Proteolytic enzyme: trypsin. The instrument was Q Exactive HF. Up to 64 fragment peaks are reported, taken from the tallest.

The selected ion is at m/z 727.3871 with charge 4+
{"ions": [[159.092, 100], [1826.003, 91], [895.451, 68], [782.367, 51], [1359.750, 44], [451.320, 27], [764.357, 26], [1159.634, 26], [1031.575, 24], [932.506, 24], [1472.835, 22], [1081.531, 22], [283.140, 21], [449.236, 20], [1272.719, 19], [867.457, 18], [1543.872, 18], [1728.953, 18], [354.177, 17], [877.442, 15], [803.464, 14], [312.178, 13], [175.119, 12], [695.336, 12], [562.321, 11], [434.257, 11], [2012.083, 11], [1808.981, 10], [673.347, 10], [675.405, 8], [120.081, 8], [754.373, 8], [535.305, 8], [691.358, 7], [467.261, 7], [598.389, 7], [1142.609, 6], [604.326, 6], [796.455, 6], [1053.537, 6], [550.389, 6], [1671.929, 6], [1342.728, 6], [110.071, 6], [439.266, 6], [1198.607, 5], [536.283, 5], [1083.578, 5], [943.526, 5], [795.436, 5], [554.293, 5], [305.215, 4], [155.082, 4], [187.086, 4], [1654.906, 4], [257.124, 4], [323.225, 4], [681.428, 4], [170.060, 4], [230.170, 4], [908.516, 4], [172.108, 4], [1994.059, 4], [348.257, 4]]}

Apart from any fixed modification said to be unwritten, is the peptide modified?
Yes. On the peptide: a TMTpro tag on the N-terminus and carbamidomethylation on C3.

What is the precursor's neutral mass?
Neutral mass: 2905.519 Da; formula: (m/z − 1.00728) × 4.

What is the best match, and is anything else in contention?
[TMTpro]-ETC[Carbamidomethyl]SLWPGQALSLQVEQLLHHR [99%]

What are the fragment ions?
m/z 159.092: imm. W
m/z 1826.003: y16
m/z 895.451: b5
m/z 782.367: b4
m/z 1359.750: y11
m/z 764.357: b4-H2O
m/z 1159.634: y9
m/z 1031.575: y8
m/z 932.506: y7
m/z 1472.835: y12
m/z 1081.531: b6
m/z 283.140: int PGQ
m/z 449.236: y3
m/z 1272.719: y10
m/z 867.457: a5
m/z 1543.872: y13
m/z 1728.953: y15
m/z 354.177: int PGQA
m/z 877.442: b5-H2O
m/z 803.464: y6
m/z 312.178: y2
m/z 175.119: y1
m/z 695.336: b3
m/z 562.321: y4
m/z 434.257: b1
m/z 2012.083: y17
m/z 1808.981: y16-NH3
m/z 675.405: y5
m/z 754.373: a4
m/z 535.305: b2
m/z 467.261: int PGQAL
m/z 1142.609: y9-NH3
m/z 1053.537: a6
m/z 1671.929: y14
m/z 1342.728: y11-NH3
m/z 110.071: imm. H
m/z 554.293: int PGQALS
m/z 305.215: whole tag
m/z 155.082: int PG
m/z 1654.906: y14-NH3
m/z 257.124: int GQA
m/z 1994.059: y17-H2O

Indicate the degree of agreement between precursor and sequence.
The calculated m/z equals 727.3871; accordingly, the error equals 0.0 ppm.